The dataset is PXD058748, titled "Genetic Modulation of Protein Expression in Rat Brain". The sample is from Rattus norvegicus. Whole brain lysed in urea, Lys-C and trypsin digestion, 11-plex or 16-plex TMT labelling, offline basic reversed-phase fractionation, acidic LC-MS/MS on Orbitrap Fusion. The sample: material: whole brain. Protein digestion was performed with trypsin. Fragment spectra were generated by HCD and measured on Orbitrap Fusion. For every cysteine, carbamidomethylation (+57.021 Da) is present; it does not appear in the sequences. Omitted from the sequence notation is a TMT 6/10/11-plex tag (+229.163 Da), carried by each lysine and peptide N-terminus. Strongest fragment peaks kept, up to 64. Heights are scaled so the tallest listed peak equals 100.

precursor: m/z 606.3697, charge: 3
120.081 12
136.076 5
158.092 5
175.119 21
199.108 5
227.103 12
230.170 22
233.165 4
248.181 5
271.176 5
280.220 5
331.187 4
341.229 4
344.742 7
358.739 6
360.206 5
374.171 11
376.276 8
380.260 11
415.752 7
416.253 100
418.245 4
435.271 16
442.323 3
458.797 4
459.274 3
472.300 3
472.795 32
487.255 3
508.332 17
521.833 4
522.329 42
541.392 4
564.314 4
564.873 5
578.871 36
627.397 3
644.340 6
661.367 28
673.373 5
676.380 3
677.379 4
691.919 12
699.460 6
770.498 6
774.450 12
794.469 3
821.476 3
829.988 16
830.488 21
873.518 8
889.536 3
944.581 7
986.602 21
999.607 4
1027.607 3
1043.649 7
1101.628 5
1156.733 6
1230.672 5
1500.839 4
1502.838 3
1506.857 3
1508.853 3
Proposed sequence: KEDLVLPEFLR
Estimated confidence: high, 99%
Modified residues: only the fixed ones | Chemical formula: C79[13C]8H143N17[15N]2O22 | Calculated mass: 1816.0864 Da | Share of listed intensity explained: 71% | Protein: Regulator of G-protein signaling 12 (Rgs12, O08774) | Location: 1211-1221 | Neutral mass: 1816.087 Da
Marked peaks:
- 120.081: imm. F
- 158.092: y1-NH3+
- 175.119: y1+
- 199.108: internal PE-CO
- 227.103: internal PE
- 230.170: tag ion
- 271.176: y2-NH3+
- 331.187: y5++
- 358.739: b2++
- 374.171: internal PEF
- 416.253: b3++
- 418.245: y3-NH3+
- 435.271: y3+
- 472.795: b4++
- 487.255: internal LPEF
- 522.329: b5++
- 564.314: y4+
- 578.871: b6++
- 627.397: b7++
- 644.340: y5-NH3+
- 661.367: y5+
- 691.919: b8++
- 774.450: y6+
- 873.518: y7+
- 944.581: b4+
- 986.602: y8+
- 1043.649: b5+
- 1101.628: y9+
- 1156.733: b6+
- 1230.672: y10+